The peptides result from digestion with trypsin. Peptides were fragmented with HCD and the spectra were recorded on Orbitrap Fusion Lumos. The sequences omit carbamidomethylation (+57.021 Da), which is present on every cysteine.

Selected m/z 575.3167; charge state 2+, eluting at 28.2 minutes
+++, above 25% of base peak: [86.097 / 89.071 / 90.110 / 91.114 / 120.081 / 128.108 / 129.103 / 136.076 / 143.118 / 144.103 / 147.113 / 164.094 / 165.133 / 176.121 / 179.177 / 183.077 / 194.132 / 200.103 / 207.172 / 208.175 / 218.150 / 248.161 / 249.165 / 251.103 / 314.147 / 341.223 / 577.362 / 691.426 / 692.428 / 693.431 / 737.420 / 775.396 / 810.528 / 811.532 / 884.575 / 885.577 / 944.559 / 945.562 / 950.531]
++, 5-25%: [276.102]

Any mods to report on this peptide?
Modifications to report: none.

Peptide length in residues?
A total of 10 residues.

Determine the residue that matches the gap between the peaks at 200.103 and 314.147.
The gap comes to 114.044. The residue that fits is asparagine (N), residue mass 114.043.

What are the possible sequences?
AQNVYNVLTK
Confidence: 0.99
Next best: -

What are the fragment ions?
mz,ion
200.103,b2
950.531,y8
737.420,y6
183.077,b2-NH3
136.076,Y immonium
86.097,L/I immonium
248.161,y2
129.103,y1-H2O
314.147,b3
147.113,y1